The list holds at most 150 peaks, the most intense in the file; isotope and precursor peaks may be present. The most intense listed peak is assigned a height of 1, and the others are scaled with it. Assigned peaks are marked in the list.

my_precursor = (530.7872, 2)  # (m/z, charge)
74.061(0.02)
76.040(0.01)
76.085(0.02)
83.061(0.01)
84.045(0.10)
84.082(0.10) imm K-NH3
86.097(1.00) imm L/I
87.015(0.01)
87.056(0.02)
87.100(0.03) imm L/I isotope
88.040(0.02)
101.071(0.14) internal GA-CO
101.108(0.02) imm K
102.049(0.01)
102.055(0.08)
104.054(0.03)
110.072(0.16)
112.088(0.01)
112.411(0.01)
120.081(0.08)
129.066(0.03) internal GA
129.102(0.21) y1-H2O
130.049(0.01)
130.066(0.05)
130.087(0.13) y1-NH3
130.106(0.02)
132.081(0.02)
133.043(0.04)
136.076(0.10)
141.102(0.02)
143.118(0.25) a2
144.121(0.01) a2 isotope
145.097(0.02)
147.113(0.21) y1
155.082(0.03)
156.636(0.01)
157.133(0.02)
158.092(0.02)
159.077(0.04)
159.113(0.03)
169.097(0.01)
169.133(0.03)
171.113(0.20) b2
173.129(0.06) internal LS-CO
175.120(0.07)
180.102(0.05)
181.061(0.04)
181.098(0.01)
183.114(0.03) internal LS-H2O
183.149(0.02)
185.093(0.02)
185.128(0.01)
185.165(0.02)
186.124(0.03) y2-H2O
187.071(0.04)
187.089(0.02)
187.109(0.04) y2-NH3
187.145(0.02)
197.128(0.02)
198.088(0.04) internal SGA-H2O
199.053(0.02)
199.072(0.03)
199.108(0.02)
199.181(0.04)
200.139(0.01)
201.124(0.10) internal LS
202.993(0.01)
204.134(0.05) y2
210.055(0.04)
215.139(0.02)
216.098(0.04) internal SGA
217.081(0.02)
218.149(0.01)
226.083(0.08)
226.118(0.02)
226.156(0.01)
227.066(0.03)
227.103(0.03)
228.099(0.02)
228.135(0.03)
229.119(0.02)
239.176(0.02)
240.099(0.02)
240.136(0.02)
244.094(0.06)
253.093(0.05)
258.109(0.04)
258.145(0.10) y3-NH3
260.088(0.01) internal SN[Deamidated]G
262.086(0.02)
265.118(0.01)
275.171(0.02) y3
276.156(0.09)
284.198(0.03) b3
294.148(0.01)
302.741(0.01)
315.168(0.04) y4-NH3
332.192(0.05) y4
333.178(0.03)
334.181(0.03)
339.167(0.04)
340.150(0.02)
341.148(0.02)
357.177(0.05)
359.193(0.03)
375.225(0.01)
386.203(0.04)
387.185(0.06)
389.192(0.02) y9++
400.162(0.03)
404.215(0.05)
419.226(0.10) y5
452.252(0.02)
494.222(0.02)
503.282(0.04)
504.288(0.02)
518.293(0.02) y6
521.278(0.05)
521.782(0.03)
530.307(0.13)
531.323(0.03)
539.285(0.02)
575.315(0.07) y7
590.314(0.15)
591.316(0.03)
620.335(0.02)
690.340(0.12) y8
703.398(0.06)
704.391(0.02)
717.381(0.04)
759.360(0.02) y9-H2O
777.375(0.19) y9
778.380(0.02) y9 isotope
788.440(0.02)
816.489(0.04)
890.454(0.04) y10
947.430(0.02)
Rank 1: GLLSN[Deamidated]GVSGAGK
Confidence in the match: confident, 99%
Formula: C44H77N13O17 | Explained intensity: 51% | Bond coverage: 10 of 11 | Protein match: ATP-dependent zinc metalloprotease YME1 homolog (ymel-1, P54813) | Species: Caenorhabditis elegans | Measured neutral mass: 1059.560 Da | Stretches of unproven order: G1-L2
Probably mixed in: QDLLSVQEK (2+, m/z 530.29): 244.09 (b2); 276.16 (y2); 357.18 (b3); 404.22 (y3); 503.28 (y4); 590.31 (y5); 703.40 (y6)

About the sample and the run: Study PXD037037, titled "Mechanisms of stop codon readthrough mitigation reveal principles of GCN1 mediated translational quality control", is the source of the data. Species in the dataset: Caenorhabditis elegans and Homo sapiens. Enzyme used for proteolysis: trypsin. Instrument used: Q Exactive HF. Fragmentation used: HCD.